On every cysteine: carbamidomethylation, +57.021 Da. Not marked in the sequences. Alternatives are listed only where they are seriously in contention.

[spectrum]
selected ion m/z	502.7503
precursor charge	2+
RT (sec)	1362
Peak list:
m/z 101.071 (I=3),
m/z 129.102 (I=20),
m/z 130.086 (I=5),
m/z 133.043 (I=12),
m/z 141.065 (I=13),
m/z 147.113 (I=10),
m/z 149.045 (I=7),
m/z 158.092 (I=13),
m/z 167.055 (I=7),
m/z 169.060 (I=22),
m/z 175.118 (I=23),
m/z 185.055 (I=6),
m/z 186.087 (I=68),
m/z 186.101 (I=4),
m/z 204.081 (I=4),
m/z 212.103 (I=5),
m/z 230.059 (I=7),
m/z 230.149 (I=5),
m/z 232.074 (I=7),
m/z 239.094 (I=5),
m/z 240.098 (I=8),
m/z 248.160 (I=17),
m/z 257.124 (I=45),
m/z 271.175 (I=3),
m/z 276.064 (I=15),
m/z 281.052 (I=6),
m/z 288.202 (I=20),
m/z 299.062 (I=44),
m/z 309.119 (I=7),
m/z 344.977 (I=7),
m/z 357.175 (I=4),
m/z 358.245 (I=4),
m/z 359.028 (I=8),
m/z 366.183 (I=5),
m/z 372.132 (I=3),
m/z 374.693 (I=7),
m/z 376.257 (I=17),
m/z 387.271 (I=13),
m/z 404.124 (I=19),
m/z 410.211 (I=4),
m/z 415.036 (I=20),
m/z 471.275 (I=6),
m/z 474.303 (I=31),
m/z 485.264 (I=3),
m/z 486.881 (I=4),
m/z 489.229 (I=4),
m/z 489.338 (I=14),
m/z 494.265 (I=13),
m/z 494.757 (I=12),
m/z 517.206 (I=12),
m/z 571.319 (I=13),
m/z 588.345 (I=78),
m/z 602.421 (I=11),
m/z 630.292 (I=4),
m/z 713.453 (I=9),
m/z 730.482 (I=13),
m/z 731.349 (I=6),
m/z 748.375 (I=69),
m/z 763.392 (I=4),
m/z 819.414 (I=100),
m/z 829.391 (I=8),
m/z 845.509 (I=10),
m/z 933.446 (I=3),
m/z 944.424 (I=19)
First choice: ANACNSVIR (confidence 0.99)
Formula: C39H69N15O14S; Matched intensity: 56%; Backbone bonds with an ion: 7 of 8; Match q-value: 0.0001; Observed mass: 1003.486 Da
Peak assignments: 175.118 y1; 288.202 y2; 387.271 y3; 474.303 y4; 588.345 y5; 748.375 y6; 374.693 y6++; 819.414 y7; 410.211 y7++; 186.087 b2; 257.124 b3; 271.175 y2-NH3; 571.319 y5-NH3; 731.349 y6-NH3; 169.060 b2-NH3; 240.098 b3-NH3; 158.092 a2; 204.081 internal AC-CO; 232.074 internal AC; 133.043 C(cam) immonium
Further peaks fit a co-eluting peptide: CDQLIKTK [z=2] - 147.113 y1; 248.160 y2; 276.064 b2; 376.257 y3; 404.124 b3; 489.338 y4; 517.206 b4; 602.421 y5; 630.292 b5; 730.482 y6; 845.509 y7

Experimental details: Species: Mus musculus. Recorded for this sample: material: tibialis anterior muscle (pooled); extract: diGly (K-ε-GG) ubiquitin remnant peptide enrichment. Protease: trypsin. Measured on Orbitrap Fusion Lumos (HCD).